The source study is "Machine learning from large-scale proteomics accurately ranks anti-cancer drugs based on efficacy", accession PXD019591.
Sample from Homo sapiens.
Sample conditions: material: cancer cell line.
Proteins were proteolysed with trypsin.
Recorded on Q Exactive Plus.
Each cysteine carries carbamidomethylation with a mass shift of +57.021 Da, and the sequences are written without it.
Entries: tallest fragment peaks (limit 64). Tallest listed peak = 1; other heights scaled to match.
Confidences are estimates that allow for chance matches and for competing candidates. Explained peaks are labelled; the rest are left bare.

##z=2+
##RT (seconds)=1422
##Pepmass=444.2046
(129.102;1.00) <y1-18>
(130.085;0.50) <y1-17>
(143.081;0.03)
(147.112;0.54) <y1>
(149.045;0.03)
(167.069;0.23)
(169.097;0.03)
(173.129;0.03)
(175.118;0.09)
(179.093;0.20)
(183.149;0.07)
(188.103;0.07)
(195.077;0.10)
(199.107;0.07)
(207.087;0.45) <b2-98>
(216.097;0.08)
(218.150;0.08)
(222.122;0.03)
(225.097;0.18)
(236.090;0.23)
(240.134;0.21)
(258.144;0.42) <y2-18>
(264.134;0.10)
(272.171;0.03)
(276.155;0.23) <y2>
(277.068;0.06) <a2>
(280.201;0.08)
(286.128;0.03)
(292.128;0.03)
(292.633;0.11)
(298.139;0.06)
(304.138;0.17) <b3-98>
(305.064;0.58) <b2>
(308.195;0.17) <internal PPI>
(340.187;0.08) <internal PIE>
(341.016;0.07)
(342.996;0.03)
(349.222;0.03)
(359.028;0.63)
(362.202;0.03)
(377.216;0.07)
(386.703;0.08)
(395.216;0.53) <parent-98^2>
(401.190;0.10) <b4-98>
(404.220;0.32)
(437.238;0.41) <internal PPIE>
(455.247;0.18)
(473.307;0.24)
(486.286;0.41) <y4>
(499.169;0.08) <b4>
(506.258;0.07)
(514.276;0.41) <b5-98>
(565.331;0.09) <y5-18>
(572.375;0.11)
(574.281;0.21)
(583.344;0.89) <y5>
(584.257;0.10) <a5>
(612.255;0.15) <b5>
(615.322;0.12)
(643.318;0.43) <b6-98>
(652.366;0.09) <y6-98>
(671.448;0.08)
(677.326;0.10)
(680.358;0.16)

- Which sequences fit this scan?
  HS[Phospho]PPIEK
Confidence: 0.99

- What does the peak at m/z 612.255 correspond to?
  Peak at m/z 612.255, assigned b5: the first 5 residues (HSPPI), charge 1+.

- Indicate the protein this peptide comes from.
  mRNA-decapping enzyme 1B (DCP1B, Q8IZD4), residues 282 to 288.

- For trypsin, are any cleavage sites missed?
  Count: 0.